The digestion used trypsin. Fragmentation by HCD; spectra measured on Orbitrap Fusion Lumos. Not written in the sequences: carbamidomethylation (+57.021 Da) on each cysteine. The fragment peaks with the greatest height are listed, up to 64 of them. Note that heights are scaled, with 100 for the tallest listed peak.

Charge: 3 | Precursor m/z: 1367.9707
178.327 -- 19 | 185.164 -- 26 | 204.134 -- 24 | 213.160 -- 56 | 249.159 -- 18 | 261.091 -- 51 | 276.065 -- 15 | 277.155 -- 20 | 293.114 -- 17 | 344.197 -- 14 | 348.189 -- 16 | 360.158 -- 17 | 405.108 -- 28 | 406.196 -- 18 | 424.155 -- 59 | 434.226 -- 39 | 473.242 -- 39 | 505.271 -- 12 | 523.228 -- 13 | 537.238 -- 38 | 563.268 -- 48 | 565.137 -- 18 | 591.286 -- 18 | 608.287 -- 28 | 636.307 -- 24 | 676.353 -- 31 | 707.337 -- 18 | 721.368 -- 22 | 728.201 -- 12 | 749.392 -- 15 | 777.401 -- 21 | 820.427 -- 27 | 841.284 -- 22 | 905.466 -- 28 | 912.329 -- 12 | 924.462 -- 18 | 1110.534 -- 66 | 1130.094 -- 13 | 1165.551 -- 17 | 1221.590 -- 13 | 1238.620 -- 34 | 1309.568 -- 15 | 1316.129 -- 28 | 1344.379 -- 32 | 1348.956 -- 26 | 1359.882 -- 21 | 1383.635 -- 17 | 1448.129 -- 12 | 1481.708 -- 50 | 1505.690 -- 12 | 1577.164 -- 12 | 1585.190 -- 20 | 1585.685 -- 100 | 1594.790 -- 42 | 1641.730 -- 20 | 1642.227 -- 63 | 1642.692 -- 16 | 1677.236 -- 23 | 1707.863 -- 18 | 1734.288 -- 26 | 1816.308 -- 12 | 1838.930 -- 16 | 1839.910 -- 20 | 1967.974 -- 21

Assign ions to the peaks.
{"204.134": "y2+", "434.226": "y4+", "563.268": "y5+", "676.353": "y6+", "777.401": "y7+", "924.462": "y8+", "1110.534": "y10+", "1238.620": "y11+", "1481.708": "y13+", "1594.790": "y14+", "1707.863": "y15+", "1838.930": "y16+", "1967.974": "y17+", "1221.590": "y21++", "1585.190": "y26++", "1641.730": "y27++", "1677.236": "y28++", "213.160": "b2+", "344.197": "b3+", "473.242": "b4+", "636.307": "b5+", "749.392": "b6+", "820.427": "b7+", "1642.692": "b13-H2O+", "185.164": "a2+", "249.159": "internal YL-CO", "261.091": "internal ME", "276.065": "internal CD", "277.155": "internal YL", "293.114": "internal EY", "348.189": "internal YLA", "360.158": "internal VME", "405.108": "internal CDE", "406.196": "internal EYL", "424.155": "internal MEY", "537.238": "internal MEYL", "565.137": "internal CDEC", "1642.227": "y27++ 13C"}

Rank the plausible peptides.
LVMEYLAICDECYITEMEMLLNEKGEFTIETEGK (prob. 90%)